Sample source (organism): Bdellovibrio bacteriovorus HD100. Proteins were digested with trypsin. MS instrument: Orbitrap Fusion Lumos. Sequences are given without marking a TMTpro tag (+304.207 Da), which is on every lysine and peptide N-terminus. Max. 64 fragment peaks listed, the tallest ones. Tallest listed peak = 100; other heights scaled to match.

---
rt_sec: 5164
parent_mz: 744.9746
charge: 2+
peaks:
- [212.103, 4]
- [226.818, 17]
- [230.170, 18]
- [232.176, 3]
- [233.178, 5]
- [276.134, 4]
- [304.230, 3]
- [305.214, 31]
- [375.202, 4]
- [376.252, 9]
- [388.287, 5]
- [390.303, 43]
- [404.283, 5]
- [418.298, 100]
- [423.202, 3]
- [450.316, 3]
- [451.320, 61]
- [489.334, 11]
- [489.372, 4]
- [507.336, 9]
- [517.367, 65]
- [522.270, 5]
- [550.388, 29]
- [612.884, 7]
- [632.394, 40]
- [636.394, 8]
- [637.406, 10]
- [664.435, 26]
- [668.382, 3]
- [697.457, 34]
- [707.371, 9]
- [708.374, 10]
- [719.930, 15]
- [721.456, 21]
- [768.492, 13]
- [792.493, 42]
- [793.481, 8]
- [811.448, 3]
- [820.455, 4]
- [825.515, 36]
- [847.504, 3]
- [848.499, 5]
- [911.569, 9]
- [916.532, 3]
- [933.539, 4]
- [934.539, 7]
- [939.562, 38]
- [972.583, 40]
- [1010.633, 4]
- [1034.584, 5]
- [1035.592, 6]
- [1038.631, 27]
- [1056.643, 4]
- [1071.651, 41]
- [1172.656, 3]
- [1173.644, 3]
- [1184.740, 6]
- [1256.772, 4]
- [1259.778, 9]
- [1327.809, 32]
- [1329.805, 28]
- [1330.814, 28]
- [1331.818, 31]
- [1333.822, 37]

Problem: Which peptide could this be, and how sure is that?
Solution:
1) IVFGAFVK | firm, 99%

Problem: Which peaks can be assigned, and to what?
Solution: 451.320 (y1 +K); 550.388 (y2 +V); 697.457 (y3 +F); 768.492 (y4 +A); 825.515 (y5 +G); 972.583 (y6 +F); 1071.651 (y7 +V); 418.298 (b1 +I); 517.367 (b2 +V); 664.435 (b3 +F); 721.456 (b4 +G); 792.493 (b5 +A); 939.562 (b6 +F); 1038.631 (b7 +V); 390.303 (a1); 489.372 (a2); 911.569 (a6); 1010.633 (a7); 276.134 (int FGA); 375.202 (int VFGA); 423.202 (int FGAF); 305.214 (intact tag)

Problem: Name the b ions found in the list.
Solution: b1, b2, b3, b4, b5, b6 and b7.